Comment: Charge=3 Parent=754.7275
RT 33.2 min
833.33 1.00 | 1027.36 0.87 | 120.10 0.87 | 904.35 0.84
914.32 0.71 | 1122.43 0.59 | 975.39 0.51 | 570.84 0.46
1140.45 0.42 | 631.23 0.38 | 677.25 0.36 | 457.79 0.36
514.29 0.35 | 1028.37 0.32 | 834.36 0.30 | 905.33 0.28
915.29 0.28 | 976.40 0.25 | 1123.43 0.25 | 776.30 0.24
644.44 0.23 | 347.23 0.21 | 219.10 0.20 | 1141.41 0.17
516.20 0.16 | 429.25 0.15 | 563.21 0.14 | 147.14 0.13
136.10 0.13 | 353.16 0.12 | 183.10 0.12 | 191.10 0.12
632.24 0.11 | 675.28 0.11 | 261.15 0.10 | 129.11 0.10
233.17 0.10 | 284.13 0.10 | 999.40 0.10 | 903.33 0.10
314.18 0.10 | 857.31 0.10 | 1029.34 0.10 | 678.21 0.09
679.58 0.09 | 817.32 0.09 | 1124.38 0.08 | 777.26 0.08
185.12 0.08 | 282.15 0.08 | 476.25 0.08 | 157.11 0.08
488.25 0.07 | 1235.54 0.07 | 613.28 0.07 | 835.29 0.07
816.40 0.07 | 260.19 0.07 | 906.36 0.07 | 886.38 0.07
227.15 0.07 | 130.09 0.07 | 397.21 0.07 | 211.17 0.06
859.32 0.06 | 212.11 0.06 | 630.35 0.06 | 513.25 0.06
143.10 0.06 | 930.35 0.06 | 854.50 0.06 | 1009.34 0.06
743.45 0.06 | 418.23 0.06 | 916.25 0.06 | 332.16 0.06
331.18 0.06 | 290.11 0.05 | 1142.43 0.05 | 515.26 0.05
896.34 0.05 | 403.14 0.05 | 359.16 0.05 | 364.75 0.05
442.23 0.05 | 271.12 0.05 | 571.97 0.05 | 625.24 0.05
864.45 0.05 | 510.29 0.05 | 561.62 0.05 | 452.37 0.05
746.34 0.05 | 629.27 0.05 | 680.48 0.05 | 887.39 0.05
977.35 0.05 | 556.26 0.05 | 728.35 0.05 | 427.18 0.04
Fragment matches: 147.14 is y_1, 260.19 is y_2, 347.23 is y_3, 476.25 is y_4, 563.21 is y_5, 677.25 is y_6, 776.30 is y_7, 833.33 is y_8, 904.35 is y_9, 975.39 is y_10, 1122.43 is y_11, 1235.54 is y_12, 675.28 is y_13++, 211.17 is b_2, 353.16 is b_4, 516.20 is b_5, 631.23 is b_6, 728.35 is b_7, 857.31 is b_8, 429.25 is b_8++, 914.32 is b_9, 457.79 is b_9++, 1027.36 is b_10, 514.29 is b_10++, 1140.45 is b_11, 570.84 is b_11++, 644.44 is b_12++, 613.28 is b_6-H2O, 896.34 is b_9-H2O, 183.10 is a_2, 999.40 is a_10, 120.10 is imm(F), 136.10 is imm(Y), 632.24 is b_6 isotope, 678.21 is y_6 isotope, 777.26 is y_7 isotope, 834.36 is y_8 isotope, 905.33 is y_9 isotope, 915.29 is b_9 isotope, 976.40 is y_10 isotope, 1028.37 is b_10 isotope, 1123.43 is y_11 isotope, 1141.41 is b_11 isotope
First choice: PIAAYDPEGLIFAAGVNSESIK, 99%
Mods: none
Elemental formula: C103H160N24O33
Backbone bonds with an ion: 19 of 21
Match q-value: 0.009
Protein: WD repeat-containing protein 82 (Wdr82, Q9VLN1)
Precursor neutral mass: 2261.161 Da

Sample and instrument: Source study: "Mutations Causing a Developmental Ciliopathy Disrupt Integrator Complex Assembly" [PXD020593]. Organisms in this study: Drosophila melanogaster and Homo sapiens. Sample details: strain: S2. Proteins were subjected to digestion with trypsin. Run on Orbitrap Fusion. Fragment masses are of low resolution, good to about 0.5 m/z.